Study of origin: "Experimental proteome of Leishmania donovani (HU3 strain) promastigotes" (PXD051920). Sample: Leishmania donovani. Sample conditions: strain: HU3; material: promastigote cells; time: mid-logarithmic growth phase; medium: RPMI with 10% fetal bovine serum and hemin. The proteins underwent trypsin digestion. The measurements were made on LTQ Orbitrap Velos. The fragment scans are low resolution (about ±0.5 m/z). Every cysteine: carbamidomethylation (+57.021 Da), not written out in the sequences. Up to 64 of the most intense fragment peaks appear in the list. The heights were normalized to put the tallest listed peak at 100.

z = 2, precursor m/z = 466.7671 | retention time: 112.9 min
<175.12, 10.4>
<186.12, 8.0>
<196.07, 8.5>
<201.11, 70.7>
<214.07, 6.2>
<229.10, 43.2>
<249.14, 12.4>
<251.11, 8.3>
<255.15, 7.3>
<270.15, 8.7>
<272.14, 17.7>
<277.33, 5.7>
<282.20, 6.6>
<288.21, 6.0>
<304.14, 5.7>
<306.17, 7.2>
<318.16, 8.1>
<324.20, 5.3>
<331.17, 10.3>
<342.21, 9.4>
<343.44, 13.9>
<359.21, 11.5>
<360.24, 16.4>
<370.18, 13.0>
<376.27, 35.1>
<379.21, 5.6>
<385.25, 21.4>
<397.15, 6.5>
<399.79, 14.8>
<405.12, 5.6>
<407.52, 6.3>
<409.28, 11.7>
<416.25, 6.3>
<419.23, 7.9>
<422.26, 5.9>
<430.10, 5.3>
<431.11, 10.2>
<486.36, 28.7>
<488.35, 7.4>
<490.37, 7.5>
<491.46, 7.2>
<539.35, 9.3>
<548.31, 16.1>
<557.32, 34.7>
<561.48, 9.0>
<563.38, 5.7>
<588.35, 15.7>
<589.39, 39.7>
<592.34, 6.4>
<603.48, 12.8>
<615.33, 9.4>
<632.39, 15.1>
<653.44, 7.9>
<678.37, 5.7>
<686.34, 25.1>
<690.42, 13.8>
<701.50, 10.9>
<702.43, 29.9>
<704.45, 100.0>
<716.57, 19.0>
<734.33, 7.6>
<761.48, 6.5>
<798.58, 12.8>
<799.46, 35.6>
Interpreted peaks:
y1: 175.12
a2: 201.11
b2: 229.10
y2-18 or y5-18^2+: 270.15
y2: 288.21
b3: 376.27
y3: 385.25
y7^2+: 409.28
a4: 419.23
y4: 486.36
y5-18: 539.35
b5: 548.31
y5: 557.32
y6: 704.45
Candidates, best first:
1) DIFATPIR (0.99)
Mods: none
Chemical formula: C43H69N11O12
Bond coverage: 7 of 7
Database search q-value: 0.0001